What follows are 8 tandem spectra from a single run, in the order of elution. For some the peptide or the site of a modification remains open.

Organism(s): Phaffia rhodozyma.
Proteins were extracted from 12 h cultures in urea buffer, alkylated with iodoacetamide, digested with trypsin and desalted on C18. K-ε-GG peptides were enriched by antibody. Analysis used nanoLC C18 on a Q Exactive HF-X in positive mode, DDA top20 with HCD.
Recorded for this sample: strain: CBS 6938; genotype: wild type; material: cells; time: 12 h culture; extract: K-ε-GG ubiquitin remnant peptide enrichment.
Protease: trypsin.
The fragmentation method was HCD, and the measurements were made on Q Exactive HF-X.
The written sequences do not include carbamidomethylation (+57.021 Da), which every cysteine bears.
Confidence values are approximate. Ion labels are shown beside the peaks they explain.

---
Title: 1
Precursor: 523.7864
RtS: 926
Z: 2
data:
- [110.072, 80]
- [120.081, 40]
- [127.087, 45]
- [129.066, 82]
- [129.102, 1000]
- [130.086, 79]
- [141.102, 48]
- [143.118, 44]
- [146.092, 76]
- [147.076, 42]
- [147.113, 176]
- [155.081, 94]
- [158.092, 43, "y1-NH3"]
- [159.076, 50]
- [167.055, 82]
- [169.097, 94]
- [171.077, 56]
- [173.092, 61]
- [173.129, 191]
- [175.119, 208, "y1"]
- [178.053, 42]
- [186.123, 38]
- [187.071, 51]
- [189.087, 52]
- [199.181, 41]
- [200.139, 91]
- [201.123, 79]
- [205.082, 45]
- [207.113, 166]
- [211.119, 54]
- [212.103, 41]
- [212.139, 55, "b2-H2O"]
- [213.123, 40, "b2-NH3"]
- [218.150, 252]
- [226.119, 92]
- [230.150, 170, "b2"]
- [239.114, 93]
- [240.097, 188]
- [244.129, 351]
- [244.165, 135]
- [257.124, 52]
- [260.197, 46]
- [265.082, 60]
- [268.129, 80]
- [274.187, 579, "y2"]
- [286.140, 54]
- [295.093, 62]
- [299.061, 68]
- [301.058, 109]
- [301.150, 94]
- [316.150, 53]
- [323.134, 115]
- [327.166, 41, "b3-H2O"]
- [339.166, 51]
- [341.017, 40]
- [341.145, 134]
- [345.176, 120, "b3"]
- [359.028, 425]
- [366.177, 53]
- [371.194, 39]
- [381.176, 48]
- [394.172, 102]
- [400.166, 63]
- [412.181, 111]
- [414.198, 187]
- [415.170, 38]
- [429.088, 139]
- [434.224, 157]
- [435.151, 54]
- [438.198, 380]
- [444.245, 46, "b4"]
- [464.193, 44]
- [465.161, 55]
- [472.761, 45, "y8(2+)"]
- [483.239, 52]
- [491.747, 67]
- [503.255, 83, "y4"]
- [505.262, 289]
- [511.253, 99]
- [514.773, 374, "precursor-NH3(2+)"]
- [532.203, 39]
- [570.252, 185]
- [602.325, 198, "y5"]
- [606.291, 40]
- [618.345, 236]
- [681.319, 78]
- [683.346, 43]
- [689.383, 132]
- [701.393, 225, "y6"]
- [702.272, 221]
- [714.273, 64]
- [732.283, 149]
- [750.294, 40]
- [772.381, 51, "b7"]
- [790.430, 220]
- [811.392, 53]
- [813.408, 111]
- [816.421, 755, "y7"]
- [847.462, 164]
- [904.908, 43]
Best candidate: TKDVVNDVR at M+1 [confident, 99%]

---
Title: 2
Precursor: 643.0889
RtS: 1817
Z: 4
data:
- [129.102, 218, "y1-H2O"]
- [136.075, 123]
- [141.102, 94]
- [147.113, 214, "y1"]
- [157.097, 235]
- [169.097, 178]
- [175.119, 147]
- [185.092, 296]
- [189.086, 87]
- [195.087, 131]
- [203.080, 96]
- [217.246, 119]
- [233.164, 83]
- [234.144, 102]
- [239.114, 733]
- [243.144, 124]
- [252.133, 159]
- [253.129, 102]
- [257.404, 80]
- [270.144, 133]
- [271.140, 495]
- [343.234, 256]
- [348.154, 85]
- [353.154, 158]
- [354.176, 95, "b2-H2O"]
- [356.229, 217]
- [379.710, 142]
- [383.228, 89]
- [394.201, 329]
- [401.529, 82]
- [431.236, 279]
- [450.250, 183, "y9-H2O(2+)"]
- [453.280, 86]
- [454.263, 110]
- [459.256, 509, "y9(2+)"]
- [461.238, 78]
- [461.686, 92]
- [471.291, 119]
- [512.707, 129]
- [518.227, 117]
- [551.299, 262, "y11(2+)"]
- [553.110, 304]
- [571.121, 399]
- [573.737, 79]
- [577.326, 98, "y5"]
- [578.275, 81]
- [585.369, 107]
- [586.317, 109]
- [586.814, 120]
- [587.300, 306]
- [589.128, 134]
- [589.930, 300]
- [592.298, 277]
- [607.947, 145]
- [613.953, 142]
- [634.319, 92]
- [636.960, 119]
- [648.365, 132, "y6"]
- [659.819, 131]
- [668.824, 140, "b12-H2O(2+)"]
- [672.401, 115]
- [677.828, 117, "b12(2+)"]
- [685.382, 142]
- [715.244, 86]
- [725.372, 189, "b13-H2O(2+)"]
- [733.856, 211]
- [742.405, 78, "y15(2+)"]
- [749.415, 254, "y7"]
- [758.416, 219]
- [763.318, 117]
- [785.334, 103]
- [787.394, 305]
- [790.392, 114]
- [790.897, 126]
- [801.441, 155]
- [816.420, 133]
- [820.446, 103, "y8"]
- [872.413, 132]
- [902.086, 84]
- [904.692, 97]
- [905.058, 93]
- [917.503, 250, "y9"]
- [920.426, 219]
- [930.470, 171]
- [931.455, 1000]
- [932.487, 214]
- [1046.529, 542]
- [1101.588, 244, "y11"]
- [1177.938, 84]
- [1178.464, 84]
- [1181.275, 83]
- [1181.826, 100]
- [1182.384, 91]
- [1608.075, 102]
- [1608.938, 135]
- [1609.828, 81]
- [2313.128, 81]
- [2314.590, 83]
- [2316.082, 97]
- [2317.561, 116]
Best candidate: EK(gg)NADKPSTPATLPSPATASTNKK at M+1 [likely, 75%]; alternatively EKNADK(gg)PSTPATLPSPATASTNKK at M+1 [unlikely, 10%]
The peaks do not settle the modification site.

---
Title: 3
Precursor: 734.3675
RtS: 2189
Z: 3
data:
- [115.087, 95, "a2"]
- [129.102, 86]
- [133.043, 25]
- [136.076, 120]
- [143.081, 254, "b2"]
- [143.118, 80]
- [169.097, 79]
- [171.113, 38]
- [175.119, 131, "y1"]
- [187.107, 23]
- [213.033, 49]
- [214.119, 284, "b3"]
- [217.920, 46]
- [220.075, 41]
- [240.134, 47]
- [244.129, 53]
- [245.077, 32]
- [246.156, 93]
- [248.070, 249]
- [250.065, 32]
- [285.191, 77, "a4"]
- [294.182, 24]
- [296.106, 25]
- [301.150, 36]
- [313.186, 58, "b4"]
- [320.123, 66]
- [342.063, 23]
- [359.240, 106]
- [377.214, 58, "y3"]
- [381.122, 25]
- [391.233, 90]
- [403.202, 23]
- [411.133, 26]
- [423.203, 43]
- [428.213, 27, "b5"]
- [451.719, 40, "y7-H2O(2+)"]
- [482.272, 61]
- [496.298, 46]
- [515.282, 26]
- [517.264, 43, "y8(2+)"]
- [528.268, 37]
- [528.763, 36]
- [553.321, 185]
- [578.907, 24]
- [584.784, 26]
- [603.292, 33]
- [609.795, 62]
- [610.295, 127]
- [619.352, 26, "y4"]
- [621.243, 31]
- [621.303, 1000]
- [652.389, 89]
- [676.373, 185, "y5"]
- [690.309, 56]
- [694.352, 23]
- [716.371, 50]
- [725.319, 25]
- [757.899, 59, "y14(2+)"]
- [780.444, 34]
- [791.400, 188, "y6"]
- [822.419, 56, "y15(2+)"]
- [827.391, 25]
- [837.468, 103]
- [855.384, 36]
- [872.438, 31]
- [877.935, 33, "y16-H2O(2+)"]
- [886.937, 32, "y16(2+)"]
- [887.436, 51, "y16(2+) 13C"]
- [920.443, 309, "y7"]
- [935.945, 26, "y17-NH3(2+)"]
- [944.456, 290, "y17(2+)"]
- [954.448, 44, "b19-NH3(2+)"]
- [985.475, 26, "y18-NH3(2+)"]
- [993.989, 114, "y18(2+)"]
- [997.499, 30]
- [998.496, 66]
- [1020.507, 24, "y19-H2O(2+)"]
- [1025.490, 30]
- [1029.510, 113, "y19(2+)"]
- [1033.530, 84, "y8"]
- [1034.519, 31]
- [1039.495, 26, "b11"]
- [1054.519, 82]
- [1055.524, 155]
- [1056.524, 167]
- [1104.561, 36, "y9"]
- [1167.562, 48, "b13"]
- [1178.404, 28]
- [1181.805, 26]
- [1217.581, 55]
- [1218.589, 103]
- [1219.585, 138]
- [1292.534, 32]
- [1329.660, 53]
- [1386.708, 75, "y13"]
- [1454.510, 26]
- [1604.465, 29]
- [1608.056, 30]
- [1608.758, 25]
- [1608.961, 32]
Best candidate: AAAVDEEKGPAGAIEDGK(gg)TTR at M+1 [confident, 99%]

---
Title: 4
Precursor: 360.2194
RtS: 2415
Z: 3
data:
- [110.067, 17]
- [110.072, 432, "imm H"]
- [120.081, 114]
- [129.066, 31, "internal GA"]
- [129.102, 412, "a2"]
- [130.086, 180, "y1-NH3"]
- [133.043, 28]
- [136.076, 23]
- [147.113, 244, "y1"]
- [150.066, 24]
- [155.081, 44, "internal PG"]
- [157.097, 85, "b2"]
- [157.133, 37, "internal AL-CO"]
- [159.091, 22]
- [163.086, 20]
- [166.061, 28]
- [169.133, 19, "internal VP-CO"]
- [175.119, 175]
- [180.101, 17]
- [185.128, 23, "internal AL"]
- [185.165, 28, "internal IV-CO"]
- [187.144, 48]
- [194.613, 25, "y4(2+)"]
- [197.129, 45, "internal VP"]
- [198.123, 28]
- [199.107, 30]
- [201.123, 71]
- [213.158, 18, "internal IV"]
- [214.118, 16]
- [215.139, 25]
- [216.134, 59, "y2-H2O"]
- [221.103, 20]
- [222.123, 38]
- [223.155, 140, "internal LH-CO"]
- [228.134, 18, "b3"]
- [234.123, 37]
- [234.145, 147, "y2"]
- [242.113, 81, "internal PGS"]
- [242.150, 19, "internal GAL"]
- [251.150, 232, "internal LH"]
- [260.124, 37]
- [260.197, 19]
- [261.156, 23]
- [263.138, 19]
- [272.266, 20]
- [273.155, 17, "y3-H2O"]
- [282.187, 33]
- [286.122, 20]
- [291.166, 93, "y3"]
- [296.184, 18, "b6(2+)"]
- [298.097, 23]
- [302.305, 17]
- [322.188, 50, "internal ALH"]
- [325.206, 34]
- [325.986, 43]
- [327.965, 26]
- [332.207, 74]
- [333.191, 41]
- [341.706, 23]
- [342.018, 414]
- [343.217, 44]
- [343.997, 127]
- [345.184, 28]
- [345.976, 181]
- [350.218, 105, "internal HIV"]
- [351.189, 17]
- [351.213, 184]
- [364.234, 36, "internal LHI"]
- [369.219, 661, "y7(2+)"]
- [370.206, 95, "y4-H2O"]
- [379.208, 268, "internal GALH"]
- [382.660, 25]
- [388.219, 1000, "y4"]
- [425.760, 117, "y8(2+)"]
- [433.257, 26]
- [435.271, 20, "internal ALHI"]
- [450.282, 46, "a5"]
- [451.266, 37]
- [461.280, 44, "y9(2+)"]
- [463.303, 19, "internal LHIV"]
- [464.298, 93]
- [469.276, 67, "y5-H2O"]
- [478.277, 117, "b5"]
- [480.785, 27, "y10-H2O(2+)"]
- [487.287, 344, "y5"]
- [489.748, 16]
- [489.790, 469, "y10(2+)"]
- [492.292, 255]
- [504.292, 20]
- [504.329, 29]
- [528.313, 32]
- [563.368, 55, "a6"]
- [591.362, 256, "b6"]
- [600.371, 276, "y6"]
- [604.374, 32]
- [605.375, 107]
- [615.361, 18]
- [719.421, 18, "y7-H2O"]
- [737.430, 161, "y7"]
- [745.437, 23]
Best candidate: VGALHIVPGSK at M+1 [confident, 99%]

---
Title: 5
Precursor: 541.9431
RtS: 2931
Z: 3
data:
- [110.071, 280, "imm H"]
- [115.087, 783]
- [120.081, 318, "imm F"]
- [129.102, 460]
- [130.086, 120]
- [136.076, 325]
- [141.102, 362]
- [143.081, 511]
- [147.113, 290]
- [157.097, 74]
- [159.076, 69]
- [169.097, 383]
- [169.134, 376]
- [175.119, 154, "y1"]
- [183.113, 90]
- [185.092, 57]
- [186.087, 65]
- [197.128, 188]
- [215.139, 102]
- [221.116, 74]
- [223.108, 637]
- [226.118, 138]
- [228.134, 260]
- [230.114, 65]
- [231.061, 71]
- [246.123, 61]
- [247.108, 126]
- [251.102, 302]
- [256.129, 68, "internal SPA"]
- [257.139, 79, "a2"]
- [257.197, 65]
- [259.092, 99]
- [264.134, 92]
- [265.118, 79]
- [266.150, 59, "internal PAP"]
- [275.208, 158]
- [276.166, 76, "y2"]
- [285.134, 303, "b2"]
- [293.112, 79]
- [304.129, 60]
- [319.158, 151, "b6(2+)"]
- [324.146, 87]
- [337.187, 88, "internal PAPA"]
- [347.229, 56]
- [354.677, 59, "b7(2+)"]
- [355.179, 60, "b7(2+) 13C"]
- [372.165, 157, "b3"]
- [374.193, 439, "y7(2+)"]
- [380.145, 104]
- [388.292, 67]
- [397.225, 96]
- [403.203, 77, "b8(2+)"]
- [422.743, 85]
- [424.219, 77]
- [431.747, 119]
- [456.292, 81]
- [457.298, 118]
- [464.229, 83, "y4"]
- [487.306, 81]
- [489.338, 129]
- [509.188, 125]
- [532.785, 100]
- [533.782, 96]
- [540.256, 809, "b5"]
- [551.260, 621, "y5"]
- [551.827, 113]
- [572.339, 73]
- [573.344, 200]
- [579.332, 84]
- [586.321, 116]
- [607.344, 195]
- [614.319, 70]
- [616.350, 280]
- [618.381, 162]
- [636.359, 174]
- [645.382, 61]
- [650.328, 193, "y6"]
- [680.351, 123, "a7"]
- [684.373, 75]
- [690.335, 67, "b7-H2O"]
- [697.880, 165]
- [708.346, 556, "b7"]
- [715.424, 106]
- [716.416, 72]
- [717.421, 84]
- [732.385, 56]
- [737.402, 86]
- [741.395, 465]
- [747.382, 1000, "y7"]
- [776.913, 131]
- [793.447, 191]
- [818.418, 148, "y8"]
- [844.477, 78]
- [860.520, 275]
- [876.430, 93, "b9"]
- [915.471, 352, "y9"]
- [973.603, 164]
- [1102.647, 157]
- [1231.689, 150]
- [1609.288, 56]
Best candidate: HFSPAPAPAPVSGMTR at M+1 [confident, 99%]

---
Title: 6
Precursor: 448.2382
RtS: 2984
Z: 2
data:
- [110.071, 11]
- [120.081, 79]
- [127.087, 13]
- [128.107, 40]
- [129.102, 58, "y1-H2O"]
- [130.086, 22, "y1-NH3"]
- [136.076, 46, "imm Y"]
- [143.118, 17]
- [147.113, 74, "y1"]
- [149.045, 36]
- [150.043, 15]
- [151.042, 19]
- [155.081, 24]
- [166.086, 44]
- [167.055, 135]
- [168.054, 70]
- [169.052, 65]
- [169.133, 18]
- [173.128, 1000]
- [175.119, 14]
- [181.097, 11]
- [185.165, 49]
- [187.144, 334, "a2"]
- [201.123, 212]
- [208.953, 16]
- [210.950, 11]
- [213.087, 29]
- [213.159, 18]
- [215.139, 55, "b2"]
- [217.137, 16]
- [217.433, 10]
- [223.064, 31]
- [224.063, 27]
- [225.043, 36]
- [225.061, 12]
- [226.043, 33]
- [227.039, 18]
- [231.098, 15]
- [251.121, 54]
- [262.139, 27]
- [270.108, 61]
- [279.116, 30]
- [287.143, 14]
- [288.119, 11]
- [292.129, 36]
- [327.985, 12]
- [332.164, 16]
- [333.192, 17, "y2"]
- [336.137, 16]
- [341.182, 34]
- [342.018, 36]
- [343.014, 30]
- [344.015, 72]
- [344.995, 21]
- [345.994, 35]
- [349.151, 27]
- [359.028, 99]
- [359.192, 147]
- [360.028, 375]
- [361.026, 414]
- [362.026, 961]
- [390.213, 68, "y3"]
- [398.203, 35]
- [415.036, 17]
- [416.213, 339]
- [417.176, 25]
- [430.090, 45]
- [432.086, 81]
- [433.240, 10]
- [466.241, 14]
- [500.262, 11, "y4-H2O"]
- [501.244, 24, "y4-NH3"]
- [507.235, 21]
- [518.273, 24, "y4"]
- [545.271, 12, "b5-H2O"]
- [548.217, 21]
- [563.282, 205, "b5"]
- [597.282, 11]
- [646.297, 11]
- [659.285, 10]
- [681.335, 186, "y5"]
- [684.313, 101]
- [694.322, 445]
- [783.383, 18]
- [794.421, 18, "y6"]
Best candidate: TLYQGWK [probable, 95%]

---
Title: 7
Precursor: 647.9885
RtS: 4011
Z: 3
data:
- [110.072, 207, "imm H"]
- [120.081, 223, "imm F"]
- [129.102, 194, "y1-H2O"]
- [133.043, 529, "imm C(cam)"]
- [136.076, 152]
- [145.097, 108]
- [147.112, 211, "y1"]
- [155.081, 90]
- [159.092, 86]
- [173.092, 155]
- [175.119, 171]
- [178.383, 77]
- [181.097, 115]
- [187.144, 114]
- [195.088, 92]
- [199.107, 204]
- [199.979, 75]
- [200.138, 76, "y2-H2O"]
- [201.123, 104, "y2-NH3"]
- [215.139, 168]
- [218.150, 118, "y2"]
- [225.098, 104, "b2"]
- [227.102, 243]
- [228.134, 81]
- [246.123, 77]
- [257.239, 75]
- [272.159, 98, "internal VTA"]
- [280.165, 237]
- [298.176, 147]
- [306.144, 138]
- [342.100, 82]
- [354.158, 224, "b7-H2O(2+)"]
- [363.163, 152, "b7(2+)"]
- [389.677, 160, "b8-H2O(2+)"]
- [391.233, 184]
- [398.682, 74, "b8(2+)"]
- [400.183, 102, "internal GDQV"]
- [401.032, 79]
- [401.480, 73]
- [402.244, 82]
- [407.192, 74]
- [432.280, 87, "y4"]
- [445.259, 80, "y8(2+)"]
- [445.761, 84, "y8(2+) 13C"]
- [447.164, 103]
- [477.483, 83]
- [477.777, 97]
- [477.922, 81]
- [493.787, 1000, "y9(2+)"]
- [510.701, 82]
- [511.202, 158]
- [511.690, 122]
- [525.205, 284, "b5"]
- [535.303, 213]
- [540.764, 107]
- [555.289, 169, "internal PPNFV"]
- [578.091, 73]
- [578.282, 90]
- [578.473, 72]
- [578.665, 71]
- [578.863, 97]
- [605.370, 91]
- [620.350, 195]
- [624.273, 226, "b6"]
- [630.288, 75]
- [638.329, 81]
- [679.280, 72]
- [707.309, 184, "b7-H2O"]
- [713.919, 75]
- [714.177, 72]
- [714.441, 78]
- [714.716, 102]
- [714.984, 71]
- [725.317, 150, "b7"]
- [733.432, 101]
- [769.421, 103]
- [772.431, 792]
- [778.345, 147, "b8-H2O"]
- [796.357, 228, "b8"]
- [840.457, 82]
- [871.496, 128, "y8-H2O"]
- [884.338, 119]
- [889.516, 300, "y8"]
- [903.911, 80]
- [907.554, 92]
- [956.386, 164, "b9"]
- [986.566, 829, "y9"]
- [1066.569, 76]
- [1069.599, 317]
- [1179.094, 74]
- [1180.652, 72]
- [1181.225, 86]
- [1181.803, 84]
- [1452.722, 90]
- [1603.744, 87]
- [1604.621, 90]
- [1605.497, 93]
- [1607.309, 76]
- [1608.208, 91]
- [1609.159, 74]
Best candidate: SHGDQVTACPPNFVTIAK [confident, 99%]

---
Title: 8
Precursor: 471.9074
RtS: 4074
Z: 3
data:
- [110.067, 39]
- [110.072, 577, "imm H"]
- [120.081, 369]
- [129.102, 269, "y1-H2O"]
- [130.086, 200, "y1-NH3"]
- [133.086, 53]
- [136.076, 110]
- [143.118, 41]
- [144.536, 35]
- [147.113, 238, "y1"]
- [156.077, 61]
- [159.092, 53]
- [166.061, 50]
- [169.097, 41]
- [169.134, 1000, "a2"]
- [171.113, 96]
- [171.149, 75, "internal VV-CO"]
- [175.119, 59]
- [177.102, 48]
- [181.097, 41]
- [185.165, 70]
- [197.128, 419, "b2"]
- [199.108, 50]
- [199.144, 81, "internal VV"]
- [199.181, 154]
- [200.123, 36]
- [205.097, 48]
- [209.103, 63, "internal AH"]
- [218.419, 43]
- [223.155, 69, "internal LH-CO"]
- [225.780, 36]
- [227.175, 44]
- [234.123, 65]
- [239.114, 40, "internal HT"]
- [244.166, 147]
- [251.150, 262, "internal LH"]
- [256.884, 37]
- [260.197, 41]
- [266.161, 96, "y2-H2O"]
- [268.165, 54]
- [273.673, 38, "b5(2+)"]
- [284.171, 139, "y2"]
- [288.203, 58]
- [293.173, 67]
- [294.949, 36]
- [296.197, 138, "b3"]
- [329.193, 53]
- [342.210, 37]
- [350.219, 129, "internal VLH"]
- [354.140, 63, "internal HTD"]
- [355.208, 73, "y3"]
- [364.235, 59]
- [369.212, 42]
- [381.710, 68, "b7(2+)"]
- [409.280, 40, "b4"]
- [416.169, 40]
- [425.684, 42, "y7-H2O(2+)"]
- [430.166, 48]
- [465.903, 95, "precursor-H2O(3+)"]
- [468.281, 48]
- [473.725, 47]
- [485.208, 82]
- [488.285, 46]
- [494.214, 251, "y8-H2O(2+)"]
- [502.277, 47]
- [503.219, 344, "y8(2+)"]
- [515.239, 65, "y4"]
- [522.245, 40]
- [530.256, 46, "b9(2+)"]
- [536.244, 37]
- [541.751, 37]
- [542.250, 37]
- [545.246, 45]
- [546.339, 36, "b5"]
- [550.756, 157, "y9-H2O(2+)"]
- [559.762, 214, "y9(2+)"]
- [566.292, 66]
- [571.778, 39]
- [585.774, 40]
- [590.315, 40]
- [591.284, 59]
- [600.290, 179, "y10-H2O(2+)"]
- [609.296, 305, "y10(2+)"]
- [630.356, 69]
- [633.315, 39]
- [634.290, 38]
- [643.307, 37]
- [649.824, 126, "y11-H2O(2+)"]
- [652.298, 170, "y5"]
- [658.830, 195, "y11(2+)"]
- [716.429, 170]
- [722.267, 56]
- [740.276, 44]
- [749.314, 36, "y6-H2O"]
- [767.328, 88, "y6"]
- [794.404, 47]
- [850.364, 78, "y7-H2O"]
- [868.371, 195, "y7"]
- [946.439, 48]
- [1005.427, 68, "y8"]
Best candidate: PVVLHTDHCAHK [confident, 99%]